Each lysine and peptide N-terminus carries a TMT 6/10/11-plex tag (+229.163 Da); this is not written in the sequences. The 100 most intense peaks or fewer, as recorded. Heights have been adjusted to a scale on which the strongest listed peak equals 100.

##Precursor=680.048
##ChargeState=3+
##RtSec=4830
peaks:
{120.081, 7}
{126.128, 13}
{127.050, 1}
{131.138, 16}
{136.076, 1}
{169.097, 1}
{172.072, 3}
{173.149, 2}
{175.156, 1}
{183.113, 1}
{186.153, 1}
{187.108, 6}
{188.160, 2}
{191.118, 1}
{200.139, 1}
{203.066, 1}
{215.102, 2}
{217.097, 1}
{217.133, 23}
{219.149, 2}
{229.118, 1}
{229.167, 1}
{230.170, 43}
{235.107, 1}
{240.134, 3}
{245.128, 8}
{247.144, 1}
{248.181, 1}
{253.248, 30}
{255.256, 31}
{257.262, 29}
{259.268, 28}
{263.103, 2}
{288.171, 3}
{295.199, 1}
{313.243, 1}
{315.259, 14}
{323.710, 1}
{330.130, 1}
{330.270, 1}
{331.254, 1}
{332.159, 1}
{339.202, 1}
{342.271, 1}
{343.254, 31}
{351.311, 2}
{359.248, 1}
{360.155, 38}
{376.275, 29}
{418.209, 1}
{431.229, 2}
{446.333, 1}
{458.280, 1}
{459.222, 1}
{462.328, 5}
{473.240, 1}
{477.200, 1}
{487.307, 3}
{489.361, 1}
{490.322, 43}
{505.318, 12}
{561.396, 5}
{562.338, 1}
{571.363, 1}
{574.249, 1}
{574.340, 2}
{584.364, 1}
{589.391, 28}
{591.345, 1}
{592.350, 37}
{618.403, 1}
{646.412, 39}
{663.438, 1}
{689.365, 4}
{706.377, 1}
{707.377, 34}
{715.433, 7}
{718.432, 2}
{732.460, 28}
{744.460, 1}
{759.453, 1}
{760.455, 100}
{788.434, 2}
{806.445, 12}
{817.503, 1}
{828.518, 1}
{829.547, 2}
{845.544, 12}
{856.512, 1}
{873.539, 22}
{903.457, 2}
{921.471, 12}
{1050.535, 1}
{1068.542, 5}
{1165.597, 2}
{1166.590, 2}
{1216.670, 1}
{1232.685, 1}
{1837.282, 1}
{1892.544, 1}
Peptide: IFVGNLPFDVDSEK (99%)
Chemical formula: C89[13C]8H150N18[15N]2O27
Calculated monoisotopic mass: 2037.1188 Da
Explained intensity: 79%
Protein match: RNA-binding protein cp31b (KIW84_041942, A0A9D4XD05)
Species: Pisum sativum
Peak identities:
120.081 imm. F
126.128 tag reporter
131.138 tag reporter
172.072 int(GN)
187.108 int(DV-28)
203.066 int(DS)
215.102 int(DV)
217.133 int(PF-28)
219.149 int(FV-28)
230.170 whole tag
235.107 int(FD-28)
245.128 int(PF)
247.144 int(FV)
263.103 int(FD)
315.259 a1
330.130 int(DVD)
343.254 b1
359.248 y1-17
360.155 int(PFD)
376.275 y1
418.209 int(FVGN)
459.222 int(PFDV)
462.328 a2
473.240 int(LPFD)
477.200 int(FDVD)
487.307 y2-18
490.322 b2
505.318 y2
561.396 a3
574.249 int(PFDVD)
574.340 y3-18
589.391 b3
592.350 y3
646.412 b4
689.365 y4-18
707.377 y4
732.460 a5
760.455 b5
788.434 y5-18
806.445 y5
845.544 a6
856.512 b6-17
873.539 b6
903.457 y6-18
921.471 y6
1050.535 y7-18
1068.542 y7
1165.597 y8
1166.590 y8 iso1
1232.685 b9

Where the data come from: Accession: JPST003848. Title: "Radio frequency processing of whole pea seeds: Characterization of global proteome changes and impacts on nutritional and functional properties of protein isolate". Taxon: Lathyrus oleraceus subsp. oleraceus. The digesting enzyme was trypsin. What were the spectra measured on? Q Exactive.